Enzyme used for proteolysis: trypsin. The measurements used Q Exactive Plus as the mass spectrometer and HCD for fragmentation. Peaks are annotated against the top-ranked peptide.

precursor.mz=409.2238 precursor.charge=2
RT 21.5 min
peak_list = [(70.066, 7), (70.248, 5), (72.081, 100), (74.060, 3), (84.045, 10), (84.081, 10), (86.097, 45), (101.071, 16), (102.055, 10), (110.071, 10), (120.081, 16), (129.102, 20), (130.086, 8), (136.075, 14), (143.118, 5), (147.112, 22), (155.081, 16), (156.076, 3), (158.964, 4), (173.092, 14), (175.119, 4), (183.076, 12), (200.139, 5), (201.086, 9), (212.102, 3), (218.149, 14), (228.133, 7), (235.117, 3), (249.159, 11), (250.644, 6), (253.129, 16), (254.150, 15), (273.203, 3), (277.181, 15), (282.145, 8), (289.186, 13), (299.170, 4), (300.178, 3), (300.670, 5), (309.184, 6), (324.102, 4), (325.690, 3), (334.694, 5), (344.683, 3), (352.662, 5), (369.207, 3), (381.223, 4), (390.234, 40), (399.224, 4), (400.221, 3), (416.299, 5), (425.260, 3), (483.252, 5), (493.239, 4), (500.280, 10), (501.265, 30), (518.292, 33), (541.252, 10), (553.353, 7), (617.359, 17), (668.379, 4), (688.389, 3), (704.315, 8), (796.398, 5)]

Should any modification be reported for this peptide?
No, nothing to report.

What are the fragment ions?
m/z 147.11: y1 +K
m/z 218.15: y2 +A
m/z 289.19: y3 +A
m/z 390.23: y4 +T
m/z 518.29: y5 +Q
m/z 617.36: y6 +V
m/z 309.18: y6++
m/z 201.09: b2 +EA
m/z 129.10: y1-H2O
m/z 130.09: y1-NH3
m/z 200.14: y2-H2O
m/z 500.28: y5-H2O
m/z 501.27: y5-NH3
m/z 250.64: y5-H2O++
m/z 300.18: y6-H2O++
m/z 300.67: y6-NH3++
m/z 183.08: b2-H2O
m/z 282.15: b3-H2O
m/z 102.06: a1
m/z 173.09: a2
m/z 400.22: precursor-H2O++
m/z 228.13: VQ internal
m/z 299.17: AVQ internal
m/z 72.08: V immonium
m/z 74.06: T immonium
m/z 84.05: E-H2O immonium
m/z 84.08: K-NH3 immonium
m/z 101.07: Q immonium

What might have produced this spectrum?
EAVQTAAK
Assignment confidence: secure, 99%